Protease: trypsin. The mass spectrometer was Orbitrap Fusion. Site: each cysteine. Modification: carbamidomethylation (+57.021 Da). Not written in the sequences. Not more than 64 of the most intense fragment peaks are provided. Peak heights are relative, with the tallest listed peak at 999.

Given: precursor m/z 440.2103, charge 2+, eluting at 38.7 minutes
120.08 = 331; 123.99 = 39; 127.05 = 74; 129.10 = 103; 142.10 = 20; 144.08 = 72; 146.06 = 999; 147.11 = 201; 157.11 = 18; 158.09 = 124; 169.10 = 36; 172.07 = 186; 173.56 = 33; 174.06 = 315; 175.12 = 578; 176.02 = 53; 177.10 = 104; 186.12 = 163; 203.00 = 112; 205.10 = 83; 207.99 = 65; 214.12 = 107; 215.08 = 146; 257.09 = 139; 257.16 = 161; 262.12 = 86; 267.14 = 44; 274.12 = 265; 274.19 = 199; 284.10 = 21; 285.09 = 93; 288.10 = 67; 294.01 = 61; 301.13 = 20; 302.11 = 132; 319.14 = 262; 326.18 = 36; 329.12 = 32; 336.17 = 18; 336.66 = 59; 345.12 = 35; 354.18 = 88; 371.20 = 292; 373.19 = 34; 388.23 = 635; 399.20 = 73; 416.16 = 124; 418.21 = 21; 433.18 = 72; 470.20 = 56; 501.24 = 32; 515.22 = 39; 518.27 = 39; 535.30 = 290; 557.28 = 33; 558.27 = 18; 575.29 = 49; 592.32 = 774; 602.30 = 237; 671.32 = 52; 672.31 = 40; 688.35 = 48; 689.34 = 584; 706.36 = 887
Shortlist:
1. [+42.0106]-MNGFNVR | 99%
Mods: acetylation on the N-terminus
Elemental formula: C37H58N12O11S
Bonds covered: 6 of 6
Identified fragments: 120.08 (Imm-F), 144.08 (NG-28 internal), 146.06 (a1), 157.11 (y1-18), 158.09 (y1-17), 172.07 (NG internal), 174.06 (b1), 175.12 (y1), 177.10 (GF-28 internal), 186.12 (NV-28 internal), 205.10 (GF internal), 214.12 (NV internal), 257.16 (y2-17), 262.12 (FN internal), 274.19 (y2), 288.10 (b2), 319.14 (NGF internal), 345.12 (b3), 371.20 (y3-17), 388.23 (y3), 418.21 (GFNV internal), 433.18 (NGFN internal), 518.27 (y4-17), 535.30 (y4), 575.29 (y5-17), 592.32 (y5), 689.34 (y6-17), 706.36 (y6)